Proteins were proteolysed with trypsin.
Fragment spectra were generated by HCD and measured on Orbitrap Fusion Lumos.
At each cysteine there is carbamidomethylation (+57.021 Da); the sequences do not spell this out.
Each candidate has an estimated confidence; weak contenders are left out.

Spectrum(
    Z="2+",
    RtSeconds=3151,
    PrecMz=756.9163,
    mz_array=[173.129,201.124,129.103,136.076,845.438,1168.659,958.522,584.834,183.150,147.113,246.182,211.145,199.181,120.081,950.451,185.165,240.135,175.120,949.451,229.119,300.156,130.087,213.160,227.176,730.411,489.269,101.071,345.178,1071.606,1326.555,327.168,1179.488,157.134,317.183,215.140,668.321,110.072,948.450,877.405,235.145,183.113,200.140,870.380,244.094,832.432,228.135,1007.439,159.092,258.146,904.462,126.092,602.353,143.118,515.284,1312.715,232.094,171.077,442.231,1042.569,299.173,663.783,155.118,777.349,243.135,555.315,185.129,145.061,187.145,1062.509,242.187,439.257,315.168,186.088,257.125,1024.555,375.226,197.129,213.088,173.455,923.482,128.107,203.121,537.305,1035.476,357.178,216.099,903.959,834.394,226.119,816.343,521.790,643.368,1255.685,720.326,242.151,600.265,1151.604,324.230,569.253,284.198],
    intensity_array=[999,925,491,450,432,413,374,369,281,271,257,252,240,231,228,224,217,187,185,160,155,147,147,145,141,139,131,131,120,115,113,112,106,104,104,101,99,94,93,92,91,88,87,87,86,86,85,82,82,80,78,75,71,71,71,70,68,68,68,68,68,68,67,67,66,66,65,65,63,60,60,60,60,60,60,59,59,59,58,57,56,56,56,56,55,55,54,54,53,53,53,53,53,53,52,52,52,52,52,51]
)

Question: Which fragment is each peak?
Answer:
| m/z | ion |
|---|---|
| 147.11 | y1 |
| 246.18 | y2 |
| 375.23 | y3 |
| 489.27 | y4 |
| 602.35 | y5 |
| 730.41 | y6 |
| 845.44 | y7 |
| 958.52 | y8 |
| 1071.61 | y9 |
| 1168.66 | y10 |
| 584.83 | y10^2+ |
| 1255.69 | y11 |
| 1312.72 | y12 |
| 201.12 | b2 |
| 258.15 | b3 |
| 345.18 | b4 |
| 442.23 | b5 |
| 555.32 | b6 |
| 129.10 | y1-18 |
| 130.09 | y1-17 |
| 183.11 | b2-18 |
| 240.14 | b3-18 |
| 327.17 | b4-18 |
| 537.31 | b6-18 |
| 173.13 | a2 |
| 317.18 | a4 |
| 145.06 | internal SG |
| 183.15 | internal PL-28 |
| 199.18 | internal LI-28 |
| 200.14 | internal IN-28 |
| 211.15 | internal PL |
| 216.10 | internal DQ-28 |
| 227.18 | internal LI |
| 228.14 | internal IN |
| 229.12 | internal ID |
| 232.09 | internal SGS |
| 242.15 | internal QI |
| 244.09 | internal DQ |
| 324.23 | internal PLI |
| 357.18 | internal IDQ |
| 439.26 | internal PLID |
| 101.07 | imm. Q |

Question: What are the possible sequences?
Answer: LSGSPLIDQINEVK (prob. 0.99)
Further peaks fit a co-eluting peptide: TVSTQSLNIFGDHSDVYACR (3+, m/z 757.35): y1 175.12, y4 569.25, y5 668.32, y7 870.38, y8 1007.44, y10 1179.49, y11 1326.56